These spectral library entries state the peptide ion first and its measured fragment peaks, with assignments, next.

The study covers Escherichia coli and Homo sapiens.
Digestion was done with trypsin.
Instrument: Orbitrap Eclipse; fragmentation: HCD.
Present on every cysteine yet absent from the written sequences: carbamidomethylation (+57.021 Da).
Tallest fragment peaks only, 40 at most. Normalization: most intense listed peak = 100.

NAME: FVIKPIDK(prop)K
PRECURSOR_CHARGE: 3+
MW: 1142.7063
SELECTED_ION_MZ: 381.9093
m/z (Th) | intensity | Ion
84.081 | 13 | imm(K-NH3)
86.096 | 10 | imm(L/I)
103.054 | 3 | 
110.071 | 4 | 
120.081 | 100 | imm(F)
129.102 | 72 | y(1)-H2O
130.086 | 2 | y(1)-NH3
136.076 | 2 | 
140.107 | 15 | 
147.113 | 4 | y(1)
155.082 | 2 | 
157.134 | 2 | 
175.119 | 4 | 
183.149 | 9 | int(PI-CO)
185.165 | 9 | 
211.144 | 3 | int(PI)
219.149 | 25 | a(2)
226.082 | 2 | 
242.186 | 4 | int(IK)
247.144 | 3 | b(2)
251.150 | 2 | 
300.156 | 5 | int(DK(prop))
313.224 | 2 | y(2)-H2O
318.166 | 2 | 
322.188 | 2 | 
326.171 | 7 | int(PID)
328.703 | 7 | y(5) 2+
331.234 | 29 | y(2)
338.182 | 2 | 
343.198 | 4 | 
384.237 | 2 | y(6)-NH3 2+
392.750 | 5 | y(6) 2+
446.261 | 16 | y(3)
454.266 | 3 | int(KPID)
510.292 | 8 | int(PIDK(prop))
528.302 | 2 | 
559.345 | 6 | y(4)
638.387 | 4 | y(5)-H2O
656.397 | 49 | y(5)
784.492 | 6 | y(6)
ID confidence: 90%

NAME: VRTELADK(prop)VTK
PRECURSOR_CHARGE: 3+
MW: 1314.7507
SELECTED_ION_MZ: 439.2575
m/z (Th) | intensity | Ion
110.071 | 7 | 
120.081 | 22 | b(2)-NH3 2+
127.086 | 58 | 
129.102 | 28 | y(1)-H2O
130.086 | 14 | y(1)-NH3
136.076 | 13 | 
140.107 | 37 | 
143.081 | 8 | 
143.118 | 17 | 
147.113 | 25 | y(1)
175.090 | 45 | 
175.119 | 20 | 
191.085 | 7 | 
201.123 | 7 | 
203.085 | 10 | 
217.134 | 7 | 
239.150 | 11 | b(2)-NH3
245.128 | 9 | 
248.160 | 26 | y(2)
257.161 | 7 | 
286.182 | 7 | 
294.181 | 8 | 
300.155 | 20 | int(LAD)
347.229 | 16 | y(3)
371.193 | 22 | int(ADK(prop))
391.234 | 71 | 
399.224 | 7 | int(DK(prop)V)
458.272 | 22 | a(4)
486.267 | 100 | b(4)
531.304 | 8 | 
531.350 | 19 | y(4)
571.356 | 13 | a(5)
599.351 | 49 | b(5)
646.376 | 41 | y(5)
659.359 | 13 | 
675.382 | 56 | 
717.414 | 30 | y(6)
763.409 | 9 | 
785.415 | 9 | b(7)
802.441 | 15 | 
ID confidence: 90%

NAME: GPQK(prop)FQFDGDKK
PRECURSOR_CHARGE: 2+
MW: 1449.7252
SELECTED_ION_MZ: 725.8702
m/z (Th) | intensity | Ion
101.071 | 29 | imm(Q)
127.086 | 39 | a(2)
129.102 | 71 | y(1)-H2O
130.086 | 10 | y(1)-NH3
136.075 | 9 | 
140.107 | 52 | 
147.113 | 24 | y(1)
155.081 | 29 | b(2)
172.108 | 11 | 
175.119 | 18 | 
181.549 | 13 | 
226.118 | 20 | int(PQ)
265.129 | 9 | b(3)-H2O
275.207 | 61 | y(2)
276.134 | 10 | int(FQ)
283.140 | 30 | b(3)
296.160 | 27 | 
300.166 | 36 | 
410.239 | 9 | int(PQK(prop))
447.256 | 43 | y(4)
460.255 | 11 | int(QK(prop)F)
467.261 | 46 | b(4)
562.282 | 26 | y(5)
614.329 | 19 | b(5)
640.320 | 22 | y(10)-NH3 2+
697.358 | 24 | y(11) 2+
709.349 | 44 | y(6)
716.863 | 11 | precursor-H2O 2+
717.360 | 16 | precursor-NH3 2+
742.388 | 10 | b(6)
819.394 | 15 | y(7)-H2O
820.381 | 30 | y(7)-NH3
837.407 | 33 | y(7)
966.462 | 10 | y(8)-H2O
984.475 | 100 | y(8)
1004.475 | 12 | b(8)
1168.593 | 62 | y(9)
1176.525 | 15 | b(10)
1279.629 | 16 | y(10)-NH3
1296.654 | 17 | y(10)
ID confidence: 90%